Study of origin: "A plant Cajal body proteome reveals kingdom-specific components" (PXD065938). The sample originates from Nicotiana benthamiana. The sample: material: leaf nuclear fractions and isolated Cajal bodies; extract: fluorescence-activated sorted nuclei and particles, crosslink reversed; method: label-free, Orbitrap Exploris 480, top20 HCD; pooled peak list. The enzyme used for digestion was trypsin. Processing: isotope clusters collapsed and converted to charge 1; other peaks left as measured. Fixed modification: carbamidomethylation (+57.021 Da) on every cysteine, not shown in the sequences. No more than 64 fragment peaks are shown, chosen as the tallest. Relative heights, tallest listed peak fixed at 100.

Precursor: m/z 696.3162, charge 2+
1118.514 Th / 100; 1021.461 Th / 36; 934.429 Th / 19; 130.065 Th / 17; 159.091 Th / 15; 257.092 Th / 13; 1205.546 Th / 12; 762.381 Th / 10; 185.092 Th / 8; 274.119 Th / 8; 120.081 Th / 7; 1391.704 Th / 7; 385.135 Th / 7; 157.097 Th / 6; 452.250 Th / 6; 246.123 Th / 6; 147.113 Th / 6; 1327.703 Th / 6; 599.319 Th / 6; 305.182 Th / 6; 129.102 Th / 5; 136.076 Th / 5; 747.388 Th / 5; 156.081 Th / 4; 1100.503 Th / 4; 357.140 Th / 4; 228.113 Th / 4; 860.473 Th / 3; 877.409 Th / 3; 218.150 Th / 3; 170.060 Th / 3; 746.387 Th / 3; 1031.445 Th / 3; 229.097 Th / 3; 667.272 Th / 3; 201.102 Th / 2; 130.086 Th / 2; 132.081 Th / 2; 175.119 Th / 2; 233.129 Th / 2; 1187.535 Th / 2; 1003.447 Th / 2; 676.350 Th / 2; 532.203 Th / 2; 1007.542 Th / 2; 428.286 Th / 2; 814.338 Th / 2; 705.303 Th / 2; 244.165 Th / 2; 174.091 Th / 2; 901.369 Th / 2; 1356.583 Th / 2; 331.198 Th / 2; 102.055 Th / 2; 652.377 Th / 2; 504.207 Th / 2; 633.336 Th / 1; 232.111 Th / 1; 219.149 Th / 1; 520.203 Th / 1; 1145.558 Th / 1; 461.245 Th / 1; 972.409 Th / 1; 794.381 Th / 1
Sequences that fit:
  WSPSGDYFFSAK (prob. 99%)
Modifications: none
Calculated mass: 1390.6194 Da
Cleavages seen: 11 of 11
Measured neutral mass: 1390.618 Da
Peaks accounted for:
120.081: immonium F
129.102: y1-H2O
130.086: y1-NH3
136.076: immonium Y
147.113: y1
157.097: int SP-CO
159.091: immonium W
185.092: int SP
218.150: y2
246.123: a2
274.119: b2
305.182: y3
357.140: int PSGD
452.250: y4
520.203: int PSGDY
599.319: y5
667.272: int PSGDYF
762.381: y6
877.409: y7
934.429: y8
1003.447: y9-H2O
1021.461: y9
1100.503: y10-H2O
1118.514: y10
1187.535: y11-H2O
1205.546: y11